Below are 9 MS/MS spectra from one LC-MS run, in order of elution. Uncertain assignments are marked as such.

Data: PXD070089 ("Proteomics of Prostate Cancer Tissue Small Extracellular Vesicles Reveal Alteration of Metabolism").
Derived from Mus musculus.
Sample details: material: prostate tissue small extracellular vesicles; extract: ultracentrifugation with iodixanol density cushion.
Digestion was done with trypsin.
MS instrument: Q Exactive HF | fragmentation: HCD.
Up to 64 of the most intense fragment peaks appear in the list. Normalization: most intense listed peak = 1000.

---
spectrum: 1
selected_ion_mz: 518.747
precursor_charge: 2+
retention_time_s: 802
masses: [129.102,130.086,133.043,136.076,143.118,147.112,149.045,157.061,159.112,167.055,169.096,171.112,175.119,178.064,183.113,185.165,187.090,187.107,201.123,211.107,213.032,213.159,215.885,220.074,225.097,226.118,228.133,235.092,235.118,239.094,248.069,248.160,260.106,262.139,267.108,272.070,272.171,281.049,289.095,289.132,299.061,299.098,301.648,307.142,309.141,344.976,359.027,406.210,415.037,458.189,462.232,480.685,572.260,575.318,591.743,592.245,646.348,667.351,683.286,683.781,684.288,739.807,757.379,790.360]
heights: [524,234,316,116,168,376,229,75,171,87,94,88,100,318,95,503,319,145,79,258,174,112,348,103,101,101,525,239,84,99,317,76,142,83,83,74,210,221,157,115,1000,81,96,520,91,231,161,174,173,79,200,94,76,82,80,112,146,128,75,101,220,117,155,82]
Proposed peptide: MMQAISNNK [0.80]
Peak labels: 129.102: y1-H2O; 147.112: y1; 235.092: a2; 130.086: y1-NH3; 462.232: y4; 757.379: y7-NH3; 646.348: y6; 575.318: y5

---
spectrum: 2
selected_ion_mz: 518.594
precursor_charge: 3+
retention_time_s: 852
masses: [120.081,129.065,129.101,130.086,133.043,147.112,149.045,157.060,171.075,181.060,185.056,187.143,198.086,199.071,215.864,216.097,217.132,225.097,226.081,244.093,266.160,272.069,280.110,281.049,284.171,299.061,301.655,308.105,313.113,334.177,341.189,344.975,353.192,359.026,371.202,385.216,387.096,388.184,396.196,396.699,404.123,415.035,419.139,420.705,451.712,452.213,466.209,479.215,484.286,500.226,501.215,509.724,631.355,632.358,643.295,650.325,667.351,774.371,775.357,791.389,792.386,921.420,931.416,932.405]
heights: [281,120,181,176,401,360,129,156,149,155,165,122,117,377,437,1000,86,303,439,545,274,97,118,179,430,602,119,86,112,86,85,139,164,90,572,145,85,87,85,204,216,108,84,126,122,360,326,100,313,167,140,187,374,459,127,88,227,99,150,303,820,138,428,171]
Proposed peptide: IRDPQGPFAAC[Carbamidomethyl]H[Carbamidomethyl]K [0.35]
Peak labels: 133.043: C(cam) immonium; 147.112: y1; 120.081: F immonium; 667.351: b6; 129.101: y1-H2O; 130.086: y1-NH3; 385.216: b3; 501.215: y3; 643.295: y5; 650.325: b6-NH3; 334.177: b6++; 341.189: y2

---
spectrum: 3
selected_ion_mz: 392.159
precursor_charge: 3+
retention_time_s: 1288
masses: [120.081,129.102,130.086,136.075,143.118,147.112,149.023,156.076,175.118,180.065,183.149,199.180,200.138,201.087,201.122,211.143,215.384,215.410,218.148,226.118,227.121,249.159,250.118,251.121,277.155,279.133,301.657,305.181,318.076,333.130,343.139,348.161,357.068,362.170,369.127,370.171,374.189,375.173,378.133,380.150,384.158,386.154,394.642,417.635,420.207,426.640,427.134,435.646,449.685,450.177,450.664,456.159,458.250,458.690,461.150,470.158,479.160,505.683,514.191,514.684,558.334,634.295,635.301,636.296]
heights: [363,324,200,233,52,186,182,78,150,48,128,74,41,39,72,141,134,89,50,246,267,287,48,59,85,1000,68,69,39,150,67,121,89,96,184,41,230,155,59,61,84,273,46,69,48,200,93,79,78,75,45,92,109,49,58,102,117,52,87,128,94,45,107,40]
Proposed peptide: EEMVLDDSAK and a calcium ion in place of two protons (+37.947 Da), position not fixed by the fragments [0.40]
Peak labels: 129.102: y1-H2O; 386.154: precursor-H2O+++; 130.086: y1-NH3; 147.112: y1; 449.685: y8-H2O++; 450.177: y8-NH3++; 201.122: y2-NH3; 305.181: y3; 218.148: y2; 458.690: y8++; 420.207: y4; 200.138: y2-H2O

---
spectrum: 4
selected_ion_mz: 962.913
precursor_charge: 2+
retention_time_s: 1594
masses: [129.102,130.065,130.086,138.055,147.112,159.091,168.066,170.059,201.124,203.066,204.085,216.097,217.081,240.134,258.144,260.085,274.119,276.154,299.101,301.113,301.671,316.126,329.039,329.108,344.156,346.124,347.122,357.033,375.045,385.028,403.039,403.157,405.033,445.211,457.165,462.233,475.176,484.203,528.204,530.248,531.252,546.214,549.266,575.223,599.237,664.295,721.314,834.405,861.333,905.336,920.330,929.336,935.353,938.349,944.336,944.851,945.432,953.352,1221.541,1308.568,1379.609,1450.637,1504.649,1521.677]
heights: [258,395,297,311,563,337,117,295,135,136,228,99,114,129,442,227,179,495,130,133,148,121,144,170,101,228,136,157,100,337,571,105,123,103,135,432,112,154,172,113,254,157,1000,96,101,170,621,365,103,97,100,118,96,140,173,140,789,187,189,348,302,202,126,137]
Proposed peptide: SDGSQAASSNE[Carbamidomethyl]LGDSWEK [0.70]
Peak labels: 549.266: y4; 721.314: y6; 147.112: y1; 276.154: y2; 258.144: y2-H2O; 462.233: y3; 834.405: y7; 1308.568: y11; 159.091: W immonium; 1379.609: y12; 130.086: y1-NH3; 129.102: y1-H2O; 531.252: y4-H2O; 260.085: b3; 1450.637: y13; 1221.541: y10; 274.119: int SW; 528.204: b6-H2O; 329.108: b4-H2O; 664.295: y5; 546.214: b6; 347.122: b4; 203.066: b2; 457.165: b5-H2O; 301.113: int NE[Carbamidomethyl]; 316.126: int WE; 475.176: b5; 445.211: y3-NH3; 599.237: b7-H2O; 344.156: int GSQA; 216.097: int SQ

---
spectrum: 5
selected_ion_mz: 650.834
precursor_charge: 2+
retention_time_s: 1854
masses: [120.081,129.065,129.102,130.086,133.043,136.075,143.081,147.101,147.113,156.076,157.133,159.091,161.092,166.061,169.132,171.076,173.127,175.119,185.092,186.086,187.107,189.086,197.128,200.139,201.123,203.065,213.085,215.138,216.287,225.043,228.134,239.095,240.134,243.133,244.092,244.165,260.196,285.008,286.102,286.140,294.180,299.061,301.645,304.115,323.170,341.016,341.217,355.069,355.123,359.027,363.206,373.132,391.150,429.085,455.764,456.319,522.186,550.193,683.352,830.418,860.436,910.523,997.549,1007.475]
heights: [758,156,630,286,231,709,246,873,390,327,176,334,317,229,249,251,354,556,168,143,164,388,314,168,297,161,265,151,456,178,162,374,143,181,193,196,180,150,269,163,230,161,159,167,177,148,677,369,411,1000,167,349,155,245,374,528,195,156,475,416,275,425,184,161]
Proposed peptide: STDSPDLEPVLK [0.99]
PTMs: none
Calculated monoisotopic mass: 1299.6558 Da
Matched intensity: 29%
From protein: Kininogen-1 (Kng1, O08677)
Specificity: one end was not made by the enzyme
Peak labels: 341.217: y6-NH3++; 129.102: y1-H2O; 456.319: y4; 910.523: y8; 147.113: y1; 189.086: b2; 455.764: y8++; 373.132: b4-H2O; 161.092: a2; 130.086: y1-NH3; 286.102: b3-H2O; 171.076: b2-H2O; 997.549: y9; 260.196: y2; 304.115: b3; 391.150: b4

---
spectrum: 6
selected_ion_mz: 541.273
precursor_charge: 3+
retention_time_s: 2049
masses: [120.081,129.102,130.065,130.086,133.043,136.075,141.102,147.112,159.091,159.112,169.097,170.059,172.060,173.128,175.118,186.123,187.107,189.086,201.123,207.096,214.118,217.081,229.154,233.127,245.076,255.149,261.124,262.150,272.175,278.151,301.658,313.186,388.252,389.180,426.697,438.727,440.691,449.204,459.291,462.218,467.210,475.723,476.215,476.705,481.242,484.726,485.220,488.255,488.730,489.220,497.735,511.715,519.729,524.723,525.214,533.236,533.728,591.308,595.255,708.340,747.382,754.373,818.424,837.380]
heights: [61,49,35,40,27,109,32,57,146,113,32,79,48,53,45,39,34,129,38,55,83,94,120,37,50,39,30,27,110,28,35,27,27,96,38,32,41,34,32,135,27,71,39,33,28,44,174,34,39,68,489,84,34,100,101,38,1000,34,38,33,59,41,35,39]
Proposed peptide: QALADYAAAC[Carbamidomethyl]QAAGIK [0.85]
PTMs: carbamidomethylation on C10
Calculated monoisotopic mass: 1620.7930 Da
Matched intensity: 11%
From protein: Mucin-2 (Fcgbpl1, E9PVG8)
Specificity: one end was not made by the enzyme
Peak labels: 159.112: y3++; 136.075: Y immonium; 747.382: y7; 147.112: y1; 129.102: y1-H2O; 130.086: y1-NH3; 459.291: y5; 481.242: b5-H2O; 133.043: C(cam) immonium; 313.186: b3; 388.252: y4

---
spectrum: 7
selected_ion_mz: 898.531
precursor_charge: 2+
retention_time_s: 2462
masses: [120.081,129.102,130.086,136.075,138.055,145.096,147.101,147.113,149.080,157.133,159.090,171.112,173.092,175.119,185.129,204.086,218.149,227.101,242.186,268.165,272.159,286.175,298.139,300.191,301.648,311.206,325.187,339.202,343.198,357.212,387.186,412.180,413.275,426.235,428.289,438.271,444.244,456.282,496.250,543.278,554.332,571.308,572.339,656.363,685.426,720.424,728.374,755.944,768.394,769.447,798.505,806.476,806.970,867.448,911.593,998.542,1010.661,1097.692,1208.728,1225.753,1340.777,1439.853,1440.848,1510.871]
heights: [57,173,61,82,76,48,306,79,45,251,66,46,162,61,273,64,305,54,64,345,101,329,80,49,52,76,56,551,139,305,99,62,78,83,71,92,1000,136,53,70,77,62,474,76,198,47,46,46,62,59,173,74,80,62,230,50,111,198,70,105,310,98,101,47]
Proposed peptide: ALTAVDQSVLLLKPEAK [0.99]
PTMs: none
Calculated monoisotopic mass: 1795.0455 Da
Matched intensity: 83%
From protein: Pregnancy zone protein (Pzp, Q61838)
Specificity: one end was not made by the enzyme
Peak labels: 444.244: y4; 339.202: b4-H2O; 572.339: y5; 268.165: b3-H2O; 286.175: b3; 1340.777: y12; 218.149: y2; 357.212: b4; 185.129: b2; 157.133: a2; 911.593: y8; 685.426: y6; 1097.692: y10; 798.505: y7; 129.102: y1-H2O; 173.092: int TA; 456.282: b5; 1010.661: y9; 1225.753: y11; 1440.848: y13 iso1; 272.159: int TAV; 387.186: int TAVD; 1439.853: y13; 438.271: b5-H2O; 426.235: y4-H2O; 298.139: int PEA; 147.113: y1; 413.275: int SVLL; 554.332: y5-H2O; 806.476: y15++; 428.289: a5; 1208.728: y11-NH3; 242.186: int LK; 768.394: b8-H2O; 867.448: b9-H2O; 571.308: b6; 130.086: y1-NH3; 227.101: int PE; 998.542: b10; 300.191: int SVL; 145.096: int TA-CO; 720.424: y13++; 1510.871: y14; 171.112: int AV; 755.944: y14++

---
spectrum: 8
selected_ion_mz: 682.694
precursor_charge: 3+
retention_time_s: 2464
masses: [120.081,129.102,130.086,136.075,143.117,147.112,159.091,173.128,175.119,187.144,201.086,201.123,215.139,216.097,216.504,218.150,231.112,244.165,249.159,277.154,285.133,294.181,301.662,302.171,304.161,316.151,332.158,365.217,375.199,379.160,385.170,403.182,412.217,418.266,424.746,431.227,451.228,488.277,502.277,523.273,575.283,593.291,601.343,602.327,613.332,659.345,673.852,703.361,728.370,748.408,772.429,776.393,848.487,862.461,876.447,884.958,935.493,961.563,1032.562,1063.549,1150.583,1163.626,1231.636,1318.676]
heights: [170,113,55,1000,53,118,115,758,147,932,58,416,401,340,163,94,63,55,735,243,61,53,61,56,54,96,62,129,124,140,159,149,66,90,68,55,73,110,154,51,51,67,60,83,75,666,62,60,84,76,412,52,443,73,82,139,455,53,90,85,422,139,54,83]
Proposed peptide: YLAELHSAQGLNFVHFAK picked at isotope +1 [0.99]
PTMs: none
Calculated monoisotopic mass: 2044.0530 Da
Matched intensity: 36%
From protein: Deoxyribonuclease-2-beta (Dnase2b, Q9QY48)
Peak labels: 136.075: Y immonium; 249.159: a2; 201.123: y2-NH3; 277.154: b2; 120.081: F immonium; 502.277: y4; 884.958: y16++; 365.217: y3; 375.199: int LNF; 147.112: y1; 129.102: y1-H2O; 488.277: y8++; 218.150: y2; 1032.562: y9; 728.370: y13++; 1318.676: y12; 876.447: y16-NH3++; 748.408: y6; 862.461: y7; 451.228: int AELH; 601.343: y5; 130.086: y1-NH3

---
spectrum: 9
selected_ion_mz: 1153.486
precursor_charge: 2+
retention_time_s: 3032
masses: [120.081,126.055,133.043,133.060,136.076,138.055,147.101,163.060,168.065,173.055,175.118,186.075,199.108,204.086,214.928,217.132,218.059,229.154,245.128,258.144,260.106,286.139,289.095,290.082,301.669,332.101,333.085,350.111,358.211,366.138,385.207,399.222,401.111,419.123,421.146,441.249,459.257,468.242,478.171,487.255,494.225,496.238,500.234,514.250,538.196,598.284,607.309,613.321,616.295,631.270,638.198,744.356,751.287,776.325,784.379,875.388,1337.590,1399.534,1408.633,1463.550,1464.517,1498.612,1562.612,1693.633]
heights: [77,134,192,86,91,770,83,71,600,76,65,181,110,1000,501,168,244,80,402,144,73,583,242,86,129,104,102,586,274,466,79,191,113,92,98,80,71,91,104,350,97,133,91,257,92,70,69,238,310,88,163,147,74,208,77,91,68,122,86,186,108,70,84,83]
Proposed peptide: DGLLDVMVGDNHAAM[Oxidation]LC[Carbamidomethyl]GAC[Carbamidomethyl]GN [0.99]
PTMs: oxidation on M15, carbamidomethylation on C17 and carbamidomethylation on C20
Calculated monoisotopic mass: 2304.9596 Da
Matched intensity: 35%
From protein: Mucin-2 (Fcgbpl1, E9PVG8)
Specificity: one end was not made by the enzyme
Peak labels: 350.111: y3; 286.139: b3; 514.250: b5; 289.095: int C[Carbamidomethyl]GA; 613.321: b6; 133.043: C(cam) immonium; 399.222: b4; 1463.550: y14; 638.198: y6; 744.356: b7; 258.144: a3; 496.238: b5-H2O; 1399.534: y14-CH4SO; 478.171: y5; 332.101: y3-H2O; 333.085: y3-NH3; 421.146: y4; 1408.633: b14; 133.060: y1; 1562.612: y15; 1693.633: y16; 173.055: b2; 751.287: y7; 1498.612: y15-CH4SO; 1337.590: b13